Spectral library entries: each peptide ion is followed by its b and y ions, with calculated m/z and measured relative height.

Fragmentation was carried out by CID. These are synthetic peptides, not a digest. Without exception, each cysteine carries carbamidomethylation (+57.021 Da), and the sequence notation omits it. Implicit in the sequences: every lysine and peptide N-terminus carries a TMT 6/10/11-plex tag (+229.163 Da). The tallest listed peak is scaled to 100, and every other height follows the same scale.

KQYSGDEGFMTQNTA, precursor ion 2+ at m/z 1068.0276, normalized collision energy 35
* 305.1456|1 "y3"
* 433.2041|1 "y4"
* 534.2518|2 "y5"
* 587.4281|9 "b1"
* 633.8401|8 "b7(2+)"
* 662.3509|12 "b8(2+)"
* 665.2923|2 "y6"
* 715.4867|8 "b2"
* 735.8851|22 "b9(2+)"
* 801.4053|33 "b10(2+)"
* 812.3607|2 "y7"
* 851.9292|26 "b11(2+)"
* 869.3822|2 "y8"
* 878.5500|13 "b3"
* 915.9585|58 "b12(2+)"
* 965.5820|6 "b4"
* 972.9799|100 "b13(2+)"
* 998.4247|11 "y9"
* 1022.6035|11 "b5"
* 1023.5038|57 "b14(2+)"
* 1137.6305|78 "b6"
* 1170.4731|3 "y11"
* 1257.5052|1 "y12"
* 1266.6731|23 "b7"
* 1323.6945|9 "b8"
* 1420.5685|1 "y13"
* 1470.7629|20 "b9"
* 1548.6271|2 "y14"
* 1601.8033|23 "b10"
* 1702.8511|8 "b11"
* 1830.9097|4 "b12"

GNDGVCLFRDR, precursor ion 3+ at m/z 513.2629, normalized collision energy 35
* 175.1190|15 "y1"
* 287.1917|3 "b1"
* 290.1459|2 "y2"
* 297.1613|1 "y4(2+)"
* 353.7034|3 "y5(2+)"
* 401.2346|10 "b2"
* 433.7187|5 "y6(2+)"
* 446.2470|1 "y3"
* 483.2529|15 "y7(2+)"
* 516.2615|4 "b3"
* 573.2830|16 "b4"
* 593.3154|3 "y4"
* 624.8215|6 "b9(2+)"
* 626.2986|4 "y10(2+)"
* 672.3514|14 "b5"
* 682.3350|100 "b10(2+)"
* 706.3995|2 "y5"
* 832.3821|5 "b6"
* 866.4301|3 "y6"
* 945.4661|1 "b7"

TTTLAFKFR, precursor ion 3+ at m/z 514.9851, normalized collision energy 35
* 175.1190|22 "y1"
* 322.1874|7 "y2"
* 331.2179|11 "b1"
* 340.2263|3 "y3(2+)"
* 413.7605|13 "y4(2+)"
* 432.2656|7 "b2"
* 449.2790|12 "y5(2+)"
* 533.3132|29 "b3"
* 556.3449|12 "y7(2+)"
* 606.8687|22 "y8(2+)"
* 611.3840|100 "b7(2+)"
* 646.3973|32 "b4"
* 679.4453|5 "y3"
* 684.9182|76 "b8(2+)"
* 717.4344|29 "b5"
* 826.5137|9 "y4"
* 864.5028|6 "b6"
* 897.5508|8 "y5"
* 1010.6348|3 "y6"
* 1111.6825|1 "y7"
* 1212.7302|2 "y8"

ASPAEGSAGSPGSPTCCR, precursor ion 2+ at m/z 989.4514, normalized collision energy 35
* 301.2073|13 "b1"
* 335.1496|10 "y2"
* 388.2393|29 "b2"
* 485.2921|10 "b3"
* 495.1802|13 "y3"
* 511.2131|10 "y9(2+)"
* 556.3292|16 "b4"
* 575.2424|10 "y11(2+)"
* 685.3718|71 "b5"
* 693.2807|45 "y5"
* 711.7905|3 "y14(2+)"
* 742.3933|10 "b6"
* 747.3090|3 "y15(2+)"
* 780.3127|23 "y6"
* 795.8354|3 "y16(2+)"
* 829.4253|29 "b7"
* 837.3342|13 "y7"
* 900.4624|32 "b8"
* 934.3870|100 "y8"
* 957.4839|90 "b9"
* 1021.4190|19 "y9"
* 1044.5159|52 "b10"
* 1078.4404|26 "y10"
* 1149.4775|13 "y11"
* 1198.5901|6 "b12"
* 1236.5095|10 "y12"
* 1285.6222|42 "b13"
* 1293.5310|74 "y13"
* 1422.5736|13 "y14"
* 1493.6107|10 "y15"
* 1590.6636|68 "y16"
* 1643.7533|6 "b16"
* 1677.6956|29 "y17"